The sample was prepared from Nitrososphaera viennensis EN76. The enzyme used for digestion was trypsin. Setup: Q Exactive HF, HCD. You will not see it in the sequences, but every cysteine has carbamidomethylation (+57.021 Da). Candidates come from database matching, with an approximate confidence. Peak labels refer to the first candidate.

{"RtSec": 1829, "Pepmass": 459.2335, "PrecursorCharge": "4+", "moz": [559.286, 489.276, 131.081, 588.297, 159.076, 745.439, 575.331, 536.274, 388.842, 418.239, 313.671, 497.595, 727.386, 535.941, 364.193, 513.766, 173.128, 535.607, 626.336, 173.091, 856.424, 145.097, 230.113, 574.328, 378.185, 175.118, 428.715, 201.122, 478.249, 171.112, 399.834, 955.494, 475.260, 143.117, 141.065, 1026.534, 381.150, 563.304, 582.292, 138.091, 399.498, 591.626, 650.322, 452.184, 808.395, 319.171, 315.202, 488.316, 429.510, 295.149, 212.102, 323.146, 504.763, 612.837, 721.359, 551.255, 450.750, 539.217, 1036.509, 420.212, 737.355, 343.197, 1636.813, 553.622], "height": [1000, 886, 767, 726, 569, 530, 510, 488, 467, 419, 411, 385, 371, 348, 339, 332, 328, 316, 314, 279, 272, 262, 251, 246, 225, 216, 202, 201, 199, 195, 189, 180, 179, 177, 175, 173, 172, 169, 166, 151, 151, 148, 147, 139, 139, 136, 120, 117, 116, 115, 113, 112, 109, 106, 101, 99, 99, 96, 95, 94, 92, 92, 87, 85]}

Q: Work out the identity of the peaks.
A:
y1 +R	175.12
y3 +SG	319.17
y4 +V	418.24
y5 +A	489.28
y6 +H	626.34
y6^2+	313.67
y7 +T	727.39
y7^2+	364.19
y8 +E	856.42
y8^2+	428.72
y9 +V	955.49
y9^2+	478.25
y10 +A	1026.53
y10^2+	513.77
y11^2+ +V	563.30
y12^2+ +V	612.84
y14^3+ +HE	497.60
y16^3+ +GG	535.61
y17^3+ +A	559.29
y18^3+ +S	588.30
b2 +AS	159.08
b3 +A	230.11
b9	808.40
y10-18^2+	504.76
b2-18	141.07
b3-18	212.10
a2	131.08
internal VA-28	143.12
internal VA	171.11
internal AGGH	323.15
internal GGHE	381.15
y16^3+ iso1	535.94
y16^3+ iso2	536.27

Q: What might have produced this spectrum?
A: ASAGGHEVVAVETHAVSGR, probability 99%

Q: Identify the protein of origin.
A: Putative calcium/cation antiporter family protein (NVIE_006650, A0A060HHT6), residues 166 to 184.

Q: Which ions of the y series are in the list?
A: y1, y3, y4, y5, y6, y7, y8, y9, y10, y11, y12, y14, y16, y17 and y18.

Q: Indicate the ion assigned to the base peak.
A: That's y17^3+ at m/z 559.286, in other words the last 17 residues (AGGHEVVAVETHAVSGR), charge 3+.

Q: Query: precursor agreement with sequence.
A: The computed m/z is 459.2355; the error is therefore -4.4 ppm.